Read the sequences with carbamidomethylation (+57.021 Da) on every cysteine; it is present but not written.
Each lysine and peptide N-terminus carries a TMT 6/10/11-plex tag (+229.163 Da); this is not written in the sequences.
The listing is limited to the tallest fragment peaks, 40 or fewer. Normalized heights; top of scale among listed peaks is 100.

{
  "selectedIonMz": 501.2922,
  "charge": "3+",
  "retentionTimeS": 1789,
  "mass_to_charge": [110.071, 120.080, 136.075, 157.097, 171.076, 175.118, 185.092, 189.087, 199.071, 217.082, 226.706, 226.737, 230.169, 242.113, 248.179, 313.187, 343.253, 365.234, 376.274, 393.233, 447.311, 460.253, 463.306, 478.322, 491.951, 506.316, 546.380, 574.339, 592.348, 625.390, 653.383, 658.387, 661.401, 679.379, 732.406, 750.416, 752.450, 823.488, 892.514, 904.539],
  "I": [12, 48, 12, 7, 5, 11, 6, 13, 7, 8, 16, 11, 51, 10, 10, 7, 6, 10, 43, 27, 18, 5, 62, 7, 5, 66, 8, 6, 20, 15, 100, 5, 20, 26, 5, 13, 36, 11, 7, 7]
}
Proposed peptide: YLFVASESK
Confidence: confident
Theoretical neutral mass: 1500.8594 Da; Precursor mass error: -3.1 ppm; Matched intensity: 78%; Order taken from the database: none
Annotation: 120.080 [imm(F)], 136.075 [imm(Y)], 189.087 [internal SE-CO], 199.071 [internal SE-H2O], 217.082 [internal SE], 230.169 [intact tag], 365.234 [a1], 376.274 [y1], 393.233 [b1], 463.306 [y2], 478.322 [a2], 506.316 [b2], 574.339 [y3-H2O], 592.348 [y3], 625.390 [a3], 653.383 [b3], 679.379 [y4], 732.406 [y5-H2O], 750.416 [y5], 752.450 [b4], 823.488 [b5], 892.514 [b6-H2O]

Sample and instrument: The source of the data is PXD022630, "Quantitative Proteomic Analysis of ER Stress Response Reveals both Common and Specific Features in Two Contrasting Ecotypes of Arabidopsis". Sample species: Arabidopsis thaliana. Conditions of this sample: material: whole seedlings. Digestion enzyme: trypsin. Peptides were fragmented with HCD and the spectra were recorded on Q Exactive.